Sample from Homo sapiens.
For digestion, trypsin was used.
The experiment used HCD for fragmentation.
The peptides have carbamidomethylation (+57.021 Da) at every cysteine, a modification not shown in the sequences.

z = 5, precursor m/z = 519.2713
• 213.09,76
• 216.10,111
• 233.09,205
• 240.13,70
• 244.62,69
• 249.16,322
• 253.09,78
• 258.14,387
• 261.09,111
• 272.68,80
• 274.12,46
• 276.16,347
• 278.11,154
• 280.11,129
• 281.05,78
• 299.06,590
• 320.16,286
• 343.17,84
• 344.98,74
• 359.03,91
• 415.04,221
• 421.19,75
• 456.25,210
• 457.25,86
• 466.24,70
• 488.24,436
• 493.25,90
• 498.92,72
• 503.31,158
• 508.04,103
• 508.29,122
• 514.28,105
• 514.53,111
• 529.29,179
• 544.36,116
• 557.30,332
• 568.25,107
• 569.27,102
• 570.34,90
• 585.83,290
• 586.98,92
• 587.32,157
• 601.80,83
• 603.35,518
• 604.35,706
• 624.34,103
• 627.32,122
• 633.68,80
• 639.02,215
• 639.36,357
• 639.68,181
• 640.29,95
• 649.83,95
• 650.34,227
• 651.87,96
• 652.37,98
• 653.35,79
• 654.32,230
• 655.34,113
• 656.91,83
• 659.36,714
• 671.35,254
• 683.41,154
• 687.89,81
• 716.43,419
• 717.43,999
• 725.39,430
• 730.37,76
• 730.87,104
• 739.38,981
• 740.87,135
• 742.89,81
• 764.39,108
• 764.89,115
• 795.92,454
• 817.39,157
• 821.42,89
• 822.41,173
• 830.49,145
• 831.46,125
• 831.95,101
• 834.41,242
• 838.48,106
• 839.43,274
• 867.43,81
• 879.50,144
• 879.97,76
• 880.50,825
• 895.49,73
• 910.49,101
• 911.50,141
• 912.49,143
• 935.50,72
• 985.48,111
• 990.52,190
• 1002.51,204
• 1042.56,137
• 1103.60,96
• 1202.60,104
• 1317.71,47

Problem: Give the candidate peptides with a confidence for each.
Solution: YNTIRADPALCFLERVGKPDEK (confidence 0.99)

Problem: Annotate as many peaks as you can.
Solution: 276.16 = y2 | 488.24 = y4 | 244.62 = y4^2 | 258.14 = y7^3 | 529.29 = y9^2 | 585.83 = y10^2 | 1317.71 = y11 | 659.36 = y11^2 | 739.38 = y12^2 | 493.25 = y12^3 | 795.92 = y13^2 | 879.97 = y15^2 | 586.98 = y15^3 | 278.11 = b2 | 834.41 = b7 | 466.24 = b8^2 | 1002.51 = b9 | 655.34 = y6-18 | 911.50 = y8-17 | 456.25 = y8-17^2 | 730.37 = y12-18^2 | 730.87 = y12-17^2 | 261.09 = b2-17 | 817.39 = b7-17 | 985.48 = b9-17 | 343.17 = int RAD | 587.32 = y15^3 M+1

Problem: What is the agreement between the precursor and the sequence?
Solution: The error is +1.4 ppm, given a calculated m/z of 519.2706.